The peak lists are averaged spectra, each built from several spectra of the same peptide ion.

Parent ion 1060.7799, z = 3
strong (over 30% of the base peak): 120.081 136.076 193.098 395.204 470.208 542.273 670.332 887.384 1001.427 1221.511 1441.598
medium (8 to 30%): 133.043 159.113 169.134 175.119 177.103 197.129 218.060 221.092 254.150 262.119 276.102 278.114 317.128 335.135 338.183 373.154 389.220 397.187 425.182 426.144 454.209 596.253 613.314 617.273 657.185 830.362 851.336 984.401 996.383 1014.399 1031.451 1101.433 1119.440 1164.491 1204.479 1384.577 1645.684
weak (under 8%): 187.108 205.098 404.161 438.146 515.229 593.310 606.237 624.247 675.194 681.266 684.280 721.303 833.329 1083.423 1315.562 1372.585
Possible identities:
#1 SVGC(+57.02)GYGSTYSPVGYGFGYGYNGC(+57.02)GAFGYR [0.99]
Mods: carbamidomethylation on C4 and carbamidomethylation on C24
Calculated monoisotopic mass: 3179.3178 Da
Explained intensity: 85%
Protein match: Keratin-associated protein 8-1 (KRTAP8-1, Q8IUC2)
Fragment matches: y1 175.119 | y2 338.183 | y3 395.204 | y4 542.273 | y5 613.314 | y6 670.332 | y7 830.362 | y8 887.384 | y9 1001.427 | y10 1164.491 | y11 1221.511 | y12 1384.577 | y13 1441.598 | y13^2 721.303 | y15 1645.684 | y19^2 1031.451 | b2 187.108 | b4 404.161 | b6 624.247 | b7 681.266 | b11 1119.440 | b13 1315.562 | b14 1372.585 | y9-NH3 984.401 | y11-NH3 1204.479 | y12-NH3^2 684.280 | b6-H2O 606.237 | b9-H2O 851.336 | b10-H2O 1014.399 | b11-H2O 1101.433 | a2 159.113 | a6 596.253 | int(PV-CO) 169.134 | int(GF-CO) 177.103 | int(GY-CO) 193.098 | int(PV) 197.129 | int(GF) 205.098 | int(GC(+57.02)) 218.060 | int(GY) 221.092 | int(PVG) 254.150 | int(GFG) 262.119 | int(YN) 278.114 | int(VGC(+57.02)) 317.128 | int(GYN) 335.135 | int(GYGF) 425.182 | int(GC(+57.02)GY) 438.146 | immonium F 120.081 | immonium C(cam) 133.043 | immonium Y 136.076

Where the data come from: The analysed material came from Homo sapiens. MS/MS fragmentation: HCD.